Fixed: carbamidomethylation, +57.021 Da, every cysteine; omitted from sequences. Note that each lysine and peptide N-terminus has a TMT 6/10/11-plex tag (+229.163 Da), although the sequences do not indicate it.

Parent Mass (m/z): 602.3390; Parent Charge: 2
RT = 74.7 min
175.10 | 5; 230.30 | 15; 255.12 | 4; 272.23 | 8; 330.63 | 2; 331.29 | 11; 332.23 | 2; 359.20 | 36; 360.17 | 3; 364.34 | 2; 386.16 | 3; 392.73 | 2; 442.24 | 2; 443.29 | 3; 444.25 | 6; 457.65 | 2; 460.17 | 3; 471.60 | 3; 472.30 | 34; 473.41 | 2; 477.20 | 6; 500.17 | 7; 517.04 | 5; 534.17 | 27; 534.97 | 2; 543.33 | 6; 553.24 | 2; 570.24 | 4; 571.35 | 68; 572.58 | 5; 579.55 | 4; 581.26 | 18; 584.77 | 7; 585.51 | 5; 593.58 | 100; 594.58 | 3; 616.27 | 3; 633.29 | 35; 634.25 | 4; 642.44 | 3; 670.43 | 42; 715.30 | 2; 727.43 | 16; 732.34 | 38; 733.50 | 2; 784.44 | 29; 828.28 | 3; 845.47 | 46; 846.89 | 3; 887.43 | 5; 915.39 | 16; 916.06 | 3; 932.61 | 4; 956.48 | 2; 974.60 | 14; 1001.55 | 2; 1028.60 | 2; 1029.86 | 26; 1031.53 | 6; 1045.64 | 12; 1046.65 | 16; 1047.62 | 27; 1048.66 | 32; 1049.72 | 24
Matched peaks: 175.10 y1 +R | 477.20 y4 +GMN | 534.17 y5 +G | 633.29 y6 +V | 732.34 y7 +V | 845.47 y8 +L | 359.20 b1 +E | 472.30 b2 +L | 571.35 b3 +V | 670.43 b4 +V | 727.43 b5 +G | 784.44 b6 +G | 915.39 b7 +M | 460.17 y4-NH3 | 616.27 y6-NH3 | 715.30 y7-NH3 | 553.24 b3-H2O | 331.29 a1 | 444.25 a2 | 543.33 a3 | 642.44 a4 | 1001.55 a8 | 593.58 precursor-H2O^2 | 360.17 b1 iso1 | 473.41 b2 iso1 | 534.97 y5 iso1 | 634.25 y6 iso1 | 733.50 y7 iso1
Best match: ELVVGGMNR [confident, 99%]
Molecular formula: C48[13C]4H91N14[15N]O15S
Calculated monoisotopic mass: 1202.6644 Da
Matched intensity: 66%
Cleavages seen: 8 of 8

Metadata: Species sampled: Paratrimastix pyriformis. The sample: material: cells; tmt channels: differential centrifugation subcellular fractions (LOPIT). Proteolysis was carried out with trypsin. The instrument in this experiment was Orbitrap Fusion; ions were fragmented by CID. Fragment m/z values are accurate only to about 0.5.